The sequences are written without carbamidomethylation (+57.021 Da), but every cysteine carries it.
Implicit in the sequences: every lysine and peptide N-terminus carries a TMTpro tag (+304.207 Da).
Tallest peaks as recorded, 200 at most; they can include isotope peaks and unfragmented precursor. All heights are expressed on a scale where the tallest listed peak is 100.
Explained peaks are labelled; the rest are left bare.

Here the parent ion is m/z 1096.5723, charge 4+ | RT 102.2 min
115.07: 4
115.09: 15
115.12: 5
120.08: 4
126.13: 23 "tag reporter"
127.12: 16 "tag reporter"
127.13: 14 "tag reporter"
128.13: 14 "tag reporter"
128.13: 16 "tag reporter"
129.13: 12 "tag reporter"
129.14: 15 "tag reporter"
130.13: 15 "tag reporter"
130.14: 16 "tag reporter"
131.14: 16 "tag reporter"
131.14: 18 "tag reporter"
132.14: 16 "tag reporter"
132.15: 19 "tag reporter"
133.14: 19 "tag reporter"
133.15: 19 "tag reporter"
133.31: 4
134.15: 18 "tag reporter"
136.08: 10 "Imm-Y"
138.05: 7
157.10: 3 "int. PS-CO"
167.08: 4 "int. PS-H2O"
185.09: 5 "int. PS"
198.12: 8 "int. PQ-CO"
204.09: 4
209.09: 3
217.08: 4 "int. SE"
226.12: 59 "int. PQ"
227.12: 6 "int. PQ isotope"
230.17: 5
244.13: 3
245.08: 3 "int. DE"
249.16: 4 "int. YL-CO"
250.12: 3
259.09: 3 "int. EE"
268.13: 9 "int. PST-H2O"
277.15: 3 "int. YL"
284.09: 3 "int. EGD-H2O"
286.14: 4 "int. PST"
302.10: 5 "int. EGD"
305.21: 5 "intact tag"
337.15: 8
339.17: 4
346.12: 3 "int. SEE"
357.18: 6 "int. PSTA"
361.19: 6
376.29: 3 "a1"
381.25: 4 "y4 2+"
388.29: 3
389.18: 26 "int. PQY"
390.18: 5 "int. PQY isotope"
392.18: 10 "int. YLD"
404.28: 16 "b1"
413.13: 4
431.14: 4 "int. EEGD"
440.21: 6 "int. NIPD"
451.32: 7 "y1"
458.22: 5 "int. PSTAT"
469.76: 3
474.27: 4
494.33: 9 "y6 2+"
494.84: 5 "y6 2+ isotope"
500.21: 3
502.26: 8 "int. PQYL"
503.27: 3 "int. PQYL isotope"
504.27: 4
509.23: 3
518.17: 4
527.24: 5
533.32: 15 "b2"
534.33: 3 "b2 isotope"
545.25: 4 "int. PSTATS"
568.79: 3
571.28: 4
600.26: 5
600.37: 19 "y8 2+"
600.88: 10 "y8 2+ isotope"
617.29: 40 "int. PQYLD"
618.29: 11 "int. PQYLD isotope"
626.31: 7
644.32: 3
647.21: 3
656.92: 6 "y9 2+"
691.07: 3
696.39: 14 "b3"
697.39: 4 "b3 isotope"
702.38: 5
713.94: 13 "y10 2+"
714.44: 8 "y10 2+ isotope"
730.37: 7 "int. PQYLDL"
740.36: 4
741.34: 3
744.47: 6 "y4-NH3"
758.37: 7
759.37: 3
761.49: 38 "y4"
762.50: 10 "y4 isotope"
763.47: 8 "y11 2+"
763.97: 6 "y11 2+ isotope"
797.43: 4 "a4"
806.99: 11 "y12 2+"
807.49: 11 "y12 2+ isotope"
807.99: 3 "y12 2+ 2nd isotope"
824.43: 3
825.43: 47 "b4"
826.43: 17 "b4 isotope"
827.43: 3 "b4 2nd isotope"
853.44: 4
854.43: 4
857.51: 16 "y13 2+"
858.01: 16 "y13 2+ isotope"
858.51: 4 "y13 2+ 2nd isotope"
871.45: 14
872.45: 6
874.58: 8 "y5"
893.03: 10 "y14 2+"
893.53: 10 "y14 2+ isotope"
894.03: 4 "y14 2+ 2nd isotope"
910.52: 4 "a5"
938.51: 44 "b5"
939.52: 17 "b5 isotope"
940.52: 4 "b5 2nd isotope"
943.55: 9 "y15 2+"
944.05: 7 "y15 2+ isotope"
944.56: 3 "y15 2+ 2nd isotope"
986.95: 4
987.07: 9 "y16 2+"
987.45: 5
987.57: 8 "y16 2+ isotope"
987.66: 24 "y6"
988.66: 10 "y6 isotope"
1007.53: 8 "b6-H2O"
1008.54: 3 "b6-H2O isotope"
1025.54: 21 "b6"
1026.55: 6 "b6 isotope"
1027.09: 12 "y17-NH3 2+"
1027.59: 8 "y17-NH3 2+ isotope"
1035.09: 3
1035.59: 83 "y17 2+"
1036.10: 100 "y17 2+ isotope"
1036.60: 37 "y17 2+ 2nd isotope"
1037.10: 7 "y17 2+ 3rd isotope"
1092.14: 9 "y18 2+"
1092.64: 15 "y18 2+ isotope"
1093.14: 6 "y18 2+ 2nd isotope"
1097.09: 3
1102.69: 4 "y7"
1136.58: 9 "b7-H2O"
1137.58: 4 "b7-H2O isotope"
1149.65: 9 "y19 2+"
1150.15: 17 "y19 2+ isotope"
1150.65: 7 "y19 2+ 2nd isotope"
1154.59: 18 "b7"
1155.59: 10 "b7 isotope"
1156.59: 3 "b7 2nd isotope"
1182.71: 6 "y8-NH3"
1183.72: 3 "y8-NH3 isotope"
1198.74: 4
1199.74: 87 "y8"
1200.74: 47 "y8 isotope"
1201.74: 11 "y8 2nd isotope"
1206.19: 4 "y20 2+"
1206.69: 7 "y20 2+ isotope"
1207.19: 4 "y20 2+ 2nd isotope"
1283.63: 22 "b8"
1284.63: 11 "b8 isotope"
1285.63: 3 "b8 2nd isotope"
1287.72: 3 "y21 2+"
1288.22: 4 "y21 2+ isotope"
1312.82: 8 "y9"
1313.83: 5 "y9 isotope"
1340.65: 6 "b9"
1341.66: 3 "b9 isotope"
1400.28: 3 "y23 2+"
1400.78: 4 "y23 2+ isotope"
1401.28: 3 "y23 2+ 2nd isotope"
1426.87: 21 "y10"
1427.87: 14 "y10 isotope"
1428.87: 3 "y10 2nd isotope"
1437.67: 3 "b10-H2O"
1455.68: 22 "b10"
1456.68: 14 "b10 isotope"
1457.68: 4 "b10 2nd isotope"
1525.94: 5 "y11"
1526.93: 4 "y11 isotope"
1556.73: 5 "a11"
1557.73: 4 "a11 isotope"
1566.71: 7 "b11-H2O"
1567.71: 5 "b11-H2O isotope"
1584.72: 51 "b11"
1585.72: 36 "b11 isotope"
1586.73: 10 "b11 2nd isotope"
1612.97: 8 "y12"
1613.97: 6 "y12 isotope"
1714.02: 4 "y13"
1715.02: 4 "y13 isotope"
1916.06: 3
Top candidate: VEYELSEEGDEPQYLDLPSTATSVNIPDLLPGRK (confidence 99%)
PTMs: only the fixed ones; Molecular formula: C182[13C]14H310N42[15N]4O66; Calculated mass: 4382.2666 Da; Error: -1.5 ppm; Explained intensity: 90%; Bonds covered: 30 of 33; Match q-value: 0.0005; Measured neutral mass: 4382.260 Da; Order not shown by the fragments: P12-Q13, P31-R33

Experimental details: Sampled organism(s): Homo sapiens. The protease here was trypsin. The spectra come from Orbitrap Exploris 480, and fragmentation was by HCD.